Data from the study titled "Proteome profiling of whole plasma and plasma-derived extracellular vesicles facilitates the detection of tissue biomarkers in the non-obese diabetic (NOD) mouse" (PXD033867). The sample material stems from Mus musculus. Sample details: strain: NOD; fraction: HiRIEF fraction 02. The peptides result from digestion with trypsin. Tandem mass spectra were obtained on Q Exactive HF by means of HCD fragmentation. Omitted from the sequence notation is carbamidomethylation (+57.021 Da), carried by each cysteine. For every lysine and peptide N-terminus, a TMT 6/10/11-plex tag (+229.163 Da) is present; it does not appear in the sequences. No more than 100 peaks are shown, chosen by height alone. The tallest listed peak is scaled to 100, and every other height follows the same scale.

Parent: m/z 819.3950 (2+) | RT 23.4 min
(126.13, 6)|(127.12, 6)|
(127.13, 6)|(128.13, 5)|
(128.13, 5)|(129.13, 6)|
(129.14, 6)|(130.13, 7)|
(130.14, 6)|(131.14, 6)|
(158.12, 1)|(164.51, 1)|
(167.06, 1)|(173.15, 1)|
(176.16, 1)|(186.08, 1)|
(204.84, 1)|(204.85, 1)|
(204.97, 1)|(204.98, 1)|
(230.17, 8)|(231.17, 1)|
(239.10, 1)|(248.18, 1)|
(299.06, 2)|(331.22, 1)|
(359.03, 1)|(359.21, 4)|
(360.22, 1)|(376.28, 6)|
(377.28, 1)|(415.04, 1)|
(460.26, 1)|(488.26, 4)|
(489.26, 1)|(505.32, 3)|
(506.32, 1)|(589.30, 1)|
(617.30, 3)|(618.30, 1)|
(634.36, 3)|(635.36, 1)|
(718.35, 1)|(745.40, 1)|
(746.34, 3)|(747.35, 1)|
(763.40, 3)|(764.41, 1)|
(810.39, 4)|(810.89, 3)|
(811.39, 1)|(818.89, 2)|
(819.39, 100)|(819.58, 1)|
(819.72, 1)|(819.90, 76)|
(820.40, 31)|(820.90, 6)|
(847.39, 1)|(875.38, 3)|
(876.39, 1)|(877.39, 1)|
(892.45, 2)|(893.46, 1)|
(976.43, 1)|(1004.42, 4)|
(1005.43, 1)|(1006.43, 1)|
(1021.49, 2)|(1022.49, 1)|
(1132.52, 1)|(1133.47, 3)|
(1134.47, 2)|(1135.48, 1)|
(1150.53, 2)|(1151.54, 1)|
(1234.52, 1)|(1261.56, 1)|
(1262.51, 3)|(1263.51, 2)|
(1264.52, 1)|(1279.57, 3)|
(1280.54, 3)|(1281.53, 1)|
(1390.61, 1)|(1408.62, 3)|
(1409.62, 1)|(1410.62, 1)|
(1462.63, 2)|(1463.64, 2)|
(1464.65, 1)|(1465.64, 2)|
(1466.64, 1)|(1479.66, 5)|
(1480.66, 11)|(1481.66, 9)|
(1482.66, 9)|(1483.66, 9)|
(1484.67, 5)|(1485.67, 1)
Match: EEEEEEEEK (high, 99%)
Modified residues: only the fixed ones
Chemical formula: C62[13C]8H110N12[15N]2O30
Monoisotopic mass: 1636.7721 Da
Error: +2.0 ppm
Share of listed intensity explained: 82%
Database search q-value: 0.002
Neutral mass: 1636.775 Da
Residues whose order the peaks leave open: none
Fragment annotation: y1 = 376.28 | y2 = 505.32 | y3 = 634.36 | y4 = 763.40 | y5 = 892.45 | y6 = 1021.49 | y7 = 1150.53 | y8 = 1279.57 | b1 = 359.21 | b2 = 488.26 | b3 = 617.30 | b4 = 746.34 | b5 = 875.38 | b6 = 1004.42 | b7 = 1133.47 | b8 = 1262.51 | y4-H2O = 745.40 | y7-H2O = 1132.52 | y8-H2O = 1261.56 | a1 = 331.22 | a2 = 460.26 | a3 = 589.30 | a4 = 718.35 | a5 = 847.39 | a6 = 976.43 | a8 = 1234.52 | precursor-H2O^2 = 810.39 | precursor^2 = 819.39 | whole tag = 230.17 | reporter ion = 126.13 | reporter ion = 127.12 | reporter ion = 127.13 | reporter ion = 128.13 | reporter ion = 128.13 | reporter ion = 129.13 | reporter ion = 129.14 | reporter ion = 130.13 | reporter ion = 130.14 | reporter ion = 131.14 | whole tag+i = 231.17 | b1+i = 360.22 | y1+i = 377.28 | b2+i = 489.26 | y2+i = 506.32 | b3+i = 618.30 | y3+i = 635.36 | b4+i = 747.35 | y4+i = 764.41 | precursor-H2O^2+i = 810.89 | precursor-H2O^2+2i = 811.39 | precursor^2+i = 819.90 | precursor^2+2i = 820.40 | precursor^2+3i = 820.90 | b5+i = 876.39 | b5+2i = 877.39 | b6+i = 1005.43 | b6+2i = 1006.43 | y6+i = 1022.49 | b7+i = 1134.47 | y7+i = 1151.54 | b8+i = 1263.51 | b8+2i = 1264.52